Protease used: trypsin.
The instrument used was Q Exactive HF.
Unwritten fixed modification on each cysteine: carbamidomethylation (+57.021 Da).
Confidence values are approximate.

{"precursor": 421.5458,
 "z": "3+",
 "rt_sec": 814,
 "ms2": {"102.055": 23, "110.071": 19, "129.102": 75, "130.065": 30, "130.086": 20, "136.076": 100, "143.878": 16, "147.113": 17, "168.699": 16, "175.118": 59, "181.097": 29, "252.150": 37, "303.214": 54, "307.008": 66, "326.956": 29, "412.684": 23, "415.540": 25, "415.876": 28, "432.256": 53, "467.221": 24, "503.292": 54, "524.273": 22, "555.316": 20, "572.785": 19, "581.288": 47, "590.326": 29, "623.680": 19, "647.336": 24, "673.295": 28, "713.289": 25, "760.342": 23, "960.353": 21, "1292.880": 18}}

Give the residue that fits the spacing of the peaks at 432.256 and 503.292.
The spacing comes out at 71.036. That corresponds to alanine (A), residue mass 71.037.

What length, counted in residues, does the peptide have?
Number of residues: 11.

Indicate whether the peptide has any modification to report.
No.

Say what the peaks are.
immonium E at 102.055, y1 at 175.118, y4²⁺ at 252.150, y2 at 303.214, p-H2O³⁺ at 415.540, p-NH3³⁺ at 415.876, y3 at 432.256, y4 at 503.292, y10-NH3²⁺ at 572.785, y10²⁺ at 581.288, y5 at 590.326, y6 at 647.336, b6 at 673.295, b7 at 760.342

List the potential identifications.
TDRWGGSAEKR (0.99)